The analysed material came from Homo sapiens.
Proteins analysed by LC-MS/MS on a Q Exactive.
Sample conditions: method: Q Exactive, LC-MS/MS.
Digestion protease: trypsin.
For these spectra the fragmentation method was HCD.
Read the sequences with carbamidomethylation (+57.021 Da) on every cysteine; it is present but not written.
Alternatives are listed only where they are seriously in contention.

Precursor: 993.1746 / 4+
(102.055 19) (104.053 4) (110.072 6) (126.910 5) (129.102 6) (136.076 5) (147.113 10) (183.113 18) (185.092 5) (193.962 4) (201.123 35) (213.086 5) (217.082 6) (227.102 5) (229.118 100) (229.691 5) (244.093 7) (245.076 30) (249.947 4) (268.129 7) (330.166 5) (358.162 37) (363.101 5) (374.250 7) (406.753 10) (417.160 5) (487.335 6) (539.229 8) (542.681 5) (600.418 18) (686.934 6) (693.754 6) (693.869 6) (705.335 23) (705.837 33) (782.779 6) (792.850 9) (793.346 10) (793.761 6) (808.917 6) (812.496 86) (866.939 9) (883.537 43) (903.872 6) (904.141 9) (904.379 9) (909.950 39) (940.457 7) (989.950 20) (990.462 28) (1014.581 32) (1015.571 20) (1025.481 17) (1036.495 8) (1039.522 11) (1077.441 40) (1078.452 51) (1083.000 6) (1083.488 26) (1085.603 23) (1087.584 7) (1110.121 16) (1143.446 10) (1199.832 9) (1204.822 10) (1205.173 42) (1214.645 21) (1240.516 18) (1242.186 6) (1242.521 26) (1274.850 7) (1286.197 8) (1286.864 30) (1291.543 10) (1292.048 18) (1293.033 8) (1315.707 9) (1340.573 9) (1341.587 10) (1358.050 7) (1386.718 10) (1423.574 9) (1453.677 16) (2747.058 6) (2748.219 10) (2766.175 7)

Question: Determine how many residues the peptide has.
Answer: 36 residues in total.

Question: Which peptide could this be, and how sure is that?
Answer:
* IDEPSTPYHSMMGDDEDACSDTEATEAMAPDILARK 99%

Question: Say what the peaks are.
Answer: b(2) = 229.118; y(7) = 812.496; y(8) = 883.537; y(29)+++ = 1077.441; y(17)++ = 909.950; b(3) = 358.162; a(2) = 201.123; y(9) = 1014.581; int(DE) = 245.076; y(10) = 1085.603; y(11) = 1214.645; y(18)++ = 989.950; imm E = 102.055; y(5) = 600.418; b(11)-H2O = 1240.516; y(19)++ = 1025.481; y(33)+++ = 1204.822; y(1) = 147.113; y(7)++ = 406.753; y(13) = 1386.718; y(12) = 1315.707; y(35)+++ = 1286.197; y(3) = 374.250; y(15)++ = 808.917; imm H = 110.072; y(20)++ = 1083.000; y(1)-H2O = 129.102; int(DT) = 217.082; y(13)++ = 693.869; y(4) = 487.335; int(DTEA) = 417.160; imm Y = 136.076; int(PS) = 185.092; a(3) = 330.166; int(PD) = 213.086; int(EP) = 227.102; imm M = 104.053

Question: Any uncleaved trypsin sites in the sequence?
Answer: The peptide has 1, after R35.

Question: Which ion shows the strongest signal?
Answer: That's b(2) at m/z 229.118, in other words the first 2 residues (ID), charge 1+.